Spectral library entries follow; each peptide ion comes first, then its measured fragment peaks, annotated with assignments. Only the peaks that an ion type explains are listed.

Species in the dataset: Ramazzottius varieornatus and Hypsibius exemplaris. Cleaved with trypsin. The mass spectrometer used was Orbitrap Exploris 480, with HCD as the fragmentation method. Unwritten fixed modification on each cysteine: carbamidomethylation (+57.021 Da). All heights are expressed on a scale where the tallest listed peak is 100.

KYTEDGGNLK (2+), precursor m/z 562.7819
129.10 100 y1-H2O
130.09 10 y1-NH3
136.08 14 immonium Y
147.11 17 y1
260.20 5 y2
275.14 4 b2-NH3
292.17 9 b2
488.28 19 y5
553.78 8 precursor-H2O 2+
554.27 14 precursor-NH3 2+
603.31 8 y6
732.35 11 y7
833.40 55 y8
865.38 12 b8
978.46 10 b9
979.44 5 y9-NH3
996.46 41 y9
Chance of being right: 0.99